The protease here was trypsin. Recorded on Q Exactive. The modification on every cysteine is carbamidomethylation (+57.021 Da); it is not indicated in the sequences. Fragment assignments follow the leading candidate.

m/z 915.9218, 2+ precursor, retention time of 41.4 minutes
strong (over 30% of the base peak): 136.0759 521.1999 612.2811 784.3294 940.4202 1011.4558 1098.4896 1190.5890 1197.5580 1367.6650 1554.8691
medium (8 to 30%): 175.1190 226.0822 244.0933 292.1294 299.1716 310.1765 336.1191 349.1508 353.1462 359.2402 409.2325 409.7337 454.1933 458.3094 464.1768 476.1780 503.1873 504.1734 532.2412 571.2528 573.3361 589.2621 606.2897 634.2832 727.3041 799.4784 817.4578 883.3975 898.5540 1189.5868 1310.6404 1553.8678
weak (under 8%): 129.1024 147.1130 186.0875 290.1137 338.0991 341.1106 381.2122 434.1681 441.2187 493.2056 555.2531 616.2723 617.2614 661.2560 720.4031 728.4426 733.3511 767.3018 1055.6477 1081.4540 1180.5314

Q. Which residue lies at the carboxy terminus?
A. K (lysine).

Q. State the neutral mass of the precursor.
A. Take the m/z, subtract 1.00728, multiply what remains by 2, and you get 1829.829 Da.

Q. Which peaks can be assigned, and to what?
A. y11 (1098.4896) | y12 (1197.5580) | imm. Y (136.0759) | y9 (940.4202) | y7 (784.3294) | y14 (1367.6650) | b5 (521.1999) | y5 (612.2811) | y10 (1011.4558) | b3 (336.1191) | b6 (634.2832) | a6 (606.2897) | internal-QGI (299.1716) | internal-YQ (292.1294) | y13 (1310.6404) | y8 (883.3975) | y2 (310.1765) | b5-NH3 (504.1734) | y6 (727.3041) | b4 (464.1768) | b5-H2O (503.1873) | internal-GYQ (349.1508) | internal-QG (186.0875) | y1 (147.1130) | y1-H2O (129.1024) | b6-H2O (616.2723) | b7 (733.3511) | b6-NH3 (617.2614) | y11-NH3 (1081.4540) | y7-NH3 (767.3018) | y3 (441.2187) | a5 (493.2056) | y12-NH3 (1180.5314)

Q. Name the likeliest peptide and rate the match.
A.
  DGYQGIVSAGVGN[+0.9840]GNMYK	confident, 98%

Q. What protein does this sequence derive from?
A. asparaginase (ansB, A0A6L9JHK8), residues 255 to 272.

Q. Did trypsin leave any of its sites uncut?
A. Count: 0.

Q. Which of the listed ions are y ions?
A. y1, y2, y3, y5, y6, y7, y8, y9, y10, y11, y12, y13 and y14.